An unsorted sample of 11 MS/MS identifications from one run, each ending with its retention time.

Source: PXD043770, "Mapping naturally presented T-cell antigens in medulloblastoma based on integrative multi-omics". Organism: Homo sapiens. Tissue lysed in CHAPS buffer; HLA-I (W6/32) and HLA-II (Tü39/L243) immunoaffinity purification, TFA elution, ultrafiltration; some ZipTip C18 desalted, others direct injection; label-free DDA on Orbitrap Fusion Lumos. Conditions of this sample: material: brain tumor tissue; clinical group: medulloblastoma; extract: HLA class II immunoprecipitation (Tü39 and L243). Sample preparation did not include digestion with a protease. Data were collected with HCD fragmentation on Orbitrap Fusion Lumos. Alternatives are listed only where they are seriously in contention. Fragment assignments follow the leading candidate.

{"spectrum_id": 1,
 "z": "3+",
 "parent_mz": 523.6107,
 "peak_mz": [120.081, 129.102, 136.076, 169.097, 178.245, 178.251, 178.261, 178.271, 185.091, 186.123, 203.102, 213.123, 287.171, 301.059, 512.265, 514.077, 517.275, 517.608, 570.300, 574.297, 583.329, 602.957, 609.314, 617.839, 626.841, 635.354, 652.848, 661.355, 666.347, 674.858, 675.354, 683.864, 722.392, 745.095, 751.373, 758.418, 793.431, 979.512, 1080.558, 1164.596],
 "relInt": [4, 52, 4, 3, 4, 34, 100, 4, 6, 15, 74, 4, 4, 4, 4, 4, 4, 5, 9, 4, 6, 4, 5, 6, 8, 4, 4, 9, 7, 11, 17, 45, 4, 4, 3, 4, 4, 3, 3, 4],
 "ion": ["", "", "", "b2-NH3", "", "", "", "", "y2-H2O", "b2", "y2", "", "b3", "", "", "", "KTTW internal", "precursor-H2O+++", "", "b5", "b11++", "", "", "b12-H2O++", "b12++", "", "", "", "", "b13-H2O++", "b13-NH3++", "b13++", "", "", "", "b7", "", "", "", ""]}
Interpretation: GKTTWAIKHAASNPS - 99%
Elution time: 24.9 minutes

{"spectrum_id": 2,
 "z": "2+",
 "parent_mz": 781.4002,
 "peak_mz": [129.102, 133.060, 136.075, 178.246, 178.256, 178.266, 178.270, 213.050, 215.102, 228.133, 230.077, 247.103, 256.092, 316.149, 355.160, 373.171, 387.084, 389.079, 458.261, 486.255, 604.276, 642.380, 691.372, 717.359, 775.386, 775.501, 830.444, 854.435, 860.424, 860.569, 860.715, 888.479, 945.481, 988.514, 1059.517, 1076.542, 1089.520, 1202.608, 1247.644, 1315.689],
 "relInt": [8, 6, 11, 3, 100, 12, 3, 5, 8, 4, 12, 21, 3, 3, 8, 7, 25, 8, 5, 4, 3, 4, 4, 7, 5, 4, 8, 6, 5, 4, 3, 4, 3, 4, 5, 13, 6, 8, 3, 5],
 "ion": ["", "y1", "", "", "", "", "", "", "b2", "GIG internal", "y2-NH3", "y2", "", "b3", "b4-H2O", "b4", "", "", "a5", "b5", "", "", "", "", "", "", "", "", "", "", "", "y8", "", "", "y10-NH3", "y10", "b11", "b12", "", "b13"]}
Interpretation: VDTGIGMTKADLINN - 99%
Elution time: 54.4 minutes

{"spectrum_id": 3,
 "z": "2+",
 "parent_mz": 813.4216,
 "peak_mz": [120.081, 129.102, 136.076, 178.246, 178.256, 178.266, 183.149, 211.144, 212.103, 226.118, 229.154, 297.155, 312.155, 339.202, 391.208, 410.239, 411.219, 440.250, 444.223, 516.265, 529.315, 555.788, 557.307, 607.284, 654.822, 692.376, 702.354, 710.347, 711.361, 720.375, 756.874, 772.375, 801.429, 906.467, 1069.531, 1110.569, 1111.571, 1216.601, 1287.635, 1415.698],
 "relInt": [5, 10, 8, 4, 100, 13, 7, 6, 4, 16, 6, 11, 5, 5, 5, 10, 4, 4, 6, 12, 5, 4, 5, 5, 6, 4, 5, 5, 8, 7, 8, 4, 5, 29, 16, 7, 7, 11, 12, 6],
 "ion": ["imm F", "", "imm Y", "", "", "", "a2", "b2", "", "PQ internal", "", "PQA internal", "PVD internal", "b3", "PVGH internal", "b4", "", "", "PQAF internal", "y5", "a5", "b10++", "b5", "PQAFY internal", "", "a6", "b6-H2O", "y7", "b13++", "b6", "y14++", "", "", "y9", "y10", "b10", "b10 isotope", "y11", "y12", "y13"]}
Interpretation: LPQAFYPVGHPVDVS - 99%
Elution time: 63.0 minutes

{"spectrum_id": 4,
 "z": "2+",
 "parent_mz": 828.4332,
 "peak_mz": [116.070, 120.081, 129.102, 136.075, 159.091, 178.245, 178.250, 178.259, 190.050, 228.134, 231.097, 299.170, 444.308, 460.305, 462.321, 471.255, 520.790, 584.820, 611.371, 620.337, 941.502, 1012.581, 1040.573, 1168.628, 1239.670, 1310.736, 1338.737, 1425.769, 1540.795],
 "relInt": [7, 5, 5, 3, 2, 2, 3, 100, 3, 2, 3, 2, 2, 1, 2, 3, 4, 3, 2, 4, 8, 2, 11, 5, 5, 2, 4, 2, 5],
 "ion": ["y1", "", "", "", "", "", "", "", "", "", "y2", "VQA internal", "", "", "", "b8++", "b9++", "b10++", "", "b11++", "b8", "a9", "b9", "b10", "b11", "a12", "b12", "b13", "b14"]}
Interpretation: NVERLSELVQAVSDP - 99%
Elution time: 70.6 minutes

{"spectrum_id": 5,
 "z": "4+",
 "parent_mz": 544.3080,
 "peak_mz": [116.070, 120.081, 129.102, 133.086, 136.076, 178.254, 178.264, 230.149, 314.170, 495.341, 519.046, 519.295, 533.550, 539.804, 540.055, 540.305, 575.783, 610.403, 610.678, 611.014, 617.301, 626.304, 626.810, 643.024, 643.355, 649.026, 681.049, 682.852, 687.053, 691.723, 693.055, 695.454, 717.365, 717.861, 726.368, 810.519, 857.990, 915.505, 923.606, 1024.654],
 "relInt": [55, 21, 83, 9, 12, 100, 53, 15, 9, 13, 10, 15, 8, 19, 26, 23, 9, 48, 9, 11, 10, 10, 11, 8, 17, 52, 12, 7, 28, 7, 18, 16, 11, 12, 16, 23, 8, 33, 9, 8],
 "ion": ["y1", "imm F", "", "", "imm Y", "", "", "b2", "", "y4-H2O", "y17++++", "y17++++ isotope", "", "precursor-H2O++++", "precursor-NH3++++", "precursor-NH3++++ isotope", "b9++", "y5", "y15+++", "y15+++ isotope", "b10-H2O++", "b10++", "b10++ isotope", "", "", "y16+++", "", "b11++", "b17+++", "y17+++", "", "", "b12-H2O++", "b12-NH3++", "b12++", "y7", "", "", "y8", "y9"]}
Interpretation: TKDTYRHTFTLSLPRLKP - 99%
Elution time: 50.1 minutes

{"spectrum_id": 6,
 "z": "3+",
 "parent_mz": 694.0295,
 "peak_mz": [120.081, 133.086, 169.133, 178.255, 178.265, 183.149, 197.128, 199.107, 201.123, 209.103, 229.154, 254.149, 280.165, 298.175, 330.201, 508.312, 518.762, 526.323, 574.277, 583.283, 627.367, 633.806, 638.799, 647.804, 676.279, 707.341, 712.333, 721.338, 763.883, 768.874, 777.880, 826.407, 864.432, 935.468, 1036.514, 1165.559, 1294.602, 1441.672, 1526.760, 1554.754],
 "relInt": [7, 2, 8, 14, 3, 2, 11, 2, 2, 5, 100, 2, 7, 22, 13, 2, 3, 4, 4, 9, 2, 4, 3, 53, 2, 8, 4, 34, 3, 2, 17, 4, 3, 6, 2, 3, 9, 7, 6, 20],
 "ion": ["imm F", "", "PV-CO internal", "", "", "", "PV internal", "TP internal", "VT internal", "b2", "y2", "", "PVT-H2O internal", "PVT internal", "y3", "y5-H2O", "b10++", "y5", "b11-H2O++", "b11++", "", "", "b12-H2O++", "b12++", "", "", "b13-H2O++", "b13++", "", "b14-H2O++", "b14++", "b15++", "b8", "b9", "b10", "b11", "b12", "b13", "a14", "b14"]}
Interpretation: AHGERAELATEEFLPVTPI - 99%
Elution time: 69.5 minutes

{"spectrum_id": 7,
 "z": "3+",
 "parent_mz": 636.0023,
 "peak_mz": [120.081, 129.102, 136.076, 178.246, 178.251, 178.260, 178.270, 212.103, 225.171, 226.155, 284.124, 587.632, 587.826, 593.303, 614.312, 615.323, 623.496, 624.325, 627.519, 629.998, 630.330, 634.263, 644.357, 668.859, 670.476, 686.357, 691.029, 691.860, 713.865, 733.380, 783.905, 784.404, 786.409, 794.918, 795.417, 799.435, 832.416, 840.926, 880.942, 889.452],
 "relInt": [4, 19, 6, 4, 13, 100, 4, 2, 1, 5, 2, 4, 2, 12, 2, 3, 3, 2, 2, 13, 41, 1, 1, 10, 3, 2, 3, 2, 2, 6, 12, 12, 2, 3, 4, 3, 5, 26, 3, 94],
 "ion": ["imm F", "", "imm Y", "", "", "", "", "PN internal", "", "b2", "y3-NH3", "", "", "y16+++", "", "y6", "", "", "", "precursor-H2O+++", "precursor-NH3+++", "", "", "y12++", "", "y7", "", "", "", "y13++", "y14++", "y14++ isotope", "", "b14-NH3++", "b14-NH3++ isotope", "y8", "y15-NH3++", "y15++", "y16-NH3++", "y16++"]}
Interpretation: KPNTEYAFRLAARSPQG - 99%
Elution time: 40.1 minutes

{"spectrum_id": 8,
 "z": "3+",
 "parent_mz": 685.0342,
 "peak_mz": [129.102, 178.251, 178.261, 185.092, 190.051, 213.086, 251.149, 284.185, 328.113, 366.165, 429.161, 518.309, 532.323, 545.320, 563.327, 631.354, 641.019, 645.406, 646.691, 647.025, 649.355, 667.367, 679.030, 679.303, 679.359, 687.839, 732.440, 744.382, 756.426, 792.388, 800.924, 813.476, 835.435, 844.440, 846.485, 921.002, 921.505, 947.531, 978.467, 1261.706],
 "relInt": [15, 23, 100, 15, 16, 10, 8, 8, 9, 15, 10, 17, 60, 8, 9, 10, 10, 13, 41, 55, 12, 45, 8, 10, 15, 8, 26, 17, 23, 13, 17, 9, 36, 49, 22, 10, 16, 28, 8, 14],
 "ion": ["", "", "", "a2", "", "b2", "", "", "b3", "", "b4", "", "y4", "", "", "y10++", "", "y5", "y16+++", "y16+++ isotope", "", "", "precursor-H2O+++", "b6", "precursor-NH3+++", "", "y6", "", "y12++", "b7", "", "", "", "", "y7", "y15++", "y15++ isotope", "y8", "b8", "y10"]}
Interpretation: DPDTLHIWKTNSLPLRF - 99%
Elution time: 72.4 minutes

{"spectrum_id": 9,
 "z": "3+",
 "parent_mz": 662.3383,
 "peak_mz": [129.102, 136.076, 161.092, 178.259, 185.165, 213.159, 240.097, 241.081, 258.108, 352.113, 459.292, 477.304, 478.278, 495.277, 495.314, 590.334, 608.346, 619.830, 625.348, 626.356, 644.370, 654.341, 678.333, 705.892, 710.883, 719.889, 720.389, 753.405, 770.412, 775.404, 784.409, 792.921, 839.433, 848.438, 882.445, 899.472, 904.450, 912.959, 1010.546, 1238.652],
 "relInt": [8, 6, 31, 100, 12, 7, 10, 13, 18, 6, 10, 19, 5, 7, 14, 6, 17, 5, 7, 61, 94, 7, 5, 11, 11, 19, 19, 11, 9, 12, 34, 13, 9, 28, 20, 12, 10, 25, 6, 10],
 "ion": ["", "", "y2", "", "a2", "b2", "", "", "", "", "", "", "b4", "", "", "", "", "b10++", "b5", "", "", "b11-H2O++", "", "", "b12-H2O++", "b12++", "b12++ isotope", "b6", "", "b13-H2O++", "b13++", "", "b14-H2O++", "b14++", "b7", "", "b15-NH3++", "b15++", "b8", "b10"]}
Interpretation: VIQHFQEKVESLEQEAA - 99%
Elution time: 52.3 minutes

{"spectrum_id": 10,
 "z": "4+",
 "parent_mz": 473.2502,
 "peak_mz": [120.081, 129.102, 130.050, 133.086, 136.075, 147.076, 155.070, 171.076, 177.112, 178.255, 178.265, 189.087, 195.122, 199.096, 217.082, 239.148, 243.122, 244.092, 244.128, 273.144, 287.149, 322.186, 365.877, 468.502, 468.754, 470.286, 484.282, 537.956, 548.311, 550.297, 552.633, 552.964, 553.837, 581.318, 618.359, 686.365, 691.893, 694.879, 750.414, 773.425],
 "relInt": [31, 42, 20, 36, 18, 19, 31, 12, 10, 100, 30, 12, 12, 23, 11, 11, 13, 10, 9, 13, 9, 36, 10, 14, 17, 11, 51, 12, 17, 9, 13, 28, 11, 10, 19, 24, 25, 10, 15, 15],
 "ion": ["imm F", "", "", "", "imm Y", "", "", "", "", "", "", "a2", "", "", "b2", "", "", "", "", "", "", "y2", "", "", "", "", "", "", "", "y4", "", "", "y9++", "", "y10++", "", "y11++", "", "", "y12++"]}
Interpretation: TDQYFETKAKKLDFR - 99%
Elution time: 39.9 minutes

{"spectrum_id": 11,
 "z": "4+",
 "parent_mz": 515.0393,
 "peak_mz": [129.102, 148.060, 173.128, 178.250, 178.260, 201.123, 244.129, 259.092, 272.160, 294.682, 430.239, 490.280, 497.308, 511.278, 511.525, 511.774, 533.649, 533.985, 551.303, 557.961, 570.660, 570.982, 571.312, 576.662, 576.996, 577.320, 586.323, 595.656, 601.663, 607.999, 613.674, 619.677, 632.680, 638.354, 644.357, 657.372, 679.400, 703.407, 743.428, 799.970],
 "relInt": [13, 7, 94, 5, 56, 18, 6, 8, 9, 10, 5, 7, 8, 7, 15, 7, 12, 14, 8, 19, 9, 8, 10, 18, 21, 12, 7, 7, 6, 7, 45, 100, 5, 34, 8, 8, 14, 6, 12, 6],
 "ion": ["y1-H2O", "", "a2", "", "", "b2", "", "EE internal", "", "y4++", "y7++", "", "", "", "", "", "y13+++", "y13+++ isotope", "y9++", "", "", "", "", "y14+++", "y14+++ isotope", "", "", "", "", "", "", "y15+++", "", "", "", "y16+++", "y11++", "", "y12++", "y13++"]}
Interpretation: SLEEIQKKLEAAEERRK - 99%
Elution time: 43.4 minutes